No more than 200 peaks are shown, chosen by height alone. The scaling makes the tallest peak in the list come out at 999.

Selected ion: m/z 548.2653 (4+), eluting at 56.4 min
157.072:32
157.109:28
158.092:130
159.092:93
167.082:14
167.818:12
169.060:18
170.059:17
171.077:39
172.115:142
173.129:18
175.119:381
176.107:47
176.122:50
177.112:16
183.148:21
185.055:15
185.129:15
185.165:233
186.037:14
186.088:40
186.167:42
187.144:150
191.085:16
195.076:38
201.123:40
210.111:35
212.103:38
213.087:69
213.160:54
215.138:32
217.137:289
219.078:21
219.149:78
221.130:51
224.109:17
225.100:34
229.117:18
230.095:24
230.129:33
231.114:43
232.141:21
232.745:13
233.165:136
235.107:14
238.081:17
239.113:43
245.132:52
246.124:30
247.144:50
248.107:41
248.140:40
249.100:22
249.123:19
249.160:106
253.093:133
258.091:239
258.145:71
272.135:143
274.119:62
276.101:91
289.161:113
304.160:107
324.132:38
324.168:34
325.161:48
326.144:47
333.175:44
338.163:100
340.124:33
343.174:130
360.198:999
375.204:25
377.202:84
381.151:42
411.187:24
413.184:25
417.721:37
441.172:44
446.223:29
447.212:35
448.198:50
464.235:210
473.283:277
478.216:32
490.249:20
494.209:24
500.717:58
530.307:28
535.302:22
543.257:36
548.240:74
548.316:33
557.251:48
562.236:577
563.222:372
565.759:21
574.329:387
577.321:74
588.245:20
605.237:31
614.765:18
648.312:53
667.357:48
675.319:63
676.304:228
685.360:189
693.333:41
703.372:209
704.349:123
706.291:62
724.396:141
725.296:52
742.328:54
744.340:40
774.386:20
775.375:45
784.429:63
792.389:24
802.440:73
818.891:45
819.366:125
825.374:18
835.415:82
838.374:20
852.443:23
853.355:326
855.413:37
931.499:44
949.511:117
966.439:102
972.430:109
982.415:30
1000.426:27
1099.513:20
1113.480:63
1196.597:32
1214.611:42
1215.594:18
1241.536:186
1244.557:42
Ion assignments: 175.119 y1+; 289.161 y2+; 360.198 y3+; 473.283 y4+; 574.329 y5+; 703.372 y6+; 802.440 y7+; 949.511 y8+; 276.101 b3+; 1113.480 b10+; 1241.536 b11+; 744.340 b13++; 157.109 y1-H2O+; 158.092 y1-NH3+; 272.135 y2-NH3+; 343.174 y3-NH3+; 685.360 y6-H2O+; 784.429 y7-H2O+; 931.499 y8-H2O+; 818.891 y14-H2O++; 258.091 b3-H2O+; 248.107 a3+; 326.144 internal-TSH; 340.124 internal-SHD; 375.204 internal-QFV; 381.151 internal-DHQ; 441.172 internal-TSHD; 176.122 y1+ isotope
Potential peptides:
#1 GSMIFTSHDHQFVETIANR (confidence 99%)
PTMs: none | Monoisotopic mass: 2189.0324 Da | Mass error: -0.1 ppm | Share of listed intensity explained: 37% | From protein: ABC transporter family protein (BG04_4584, A0A0B6AFS4) | Protein's organism: Priestia megaterium | Neutral mass: 2189.032 Da | Residues the ladder does not order: G1-M3, I4-H10

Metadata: The origin of the sample is Priestia megaterium NBRC 15308 = ATCC 14581. Proteomic analysis of Priestia megaterium cells on a Q Exactive mass spectrometer. Conditions of this sample: strain: NBRC 15308 (ATCC 14581). Enzymatic digestion was performed using trypsin. The instrument was Q Exactive.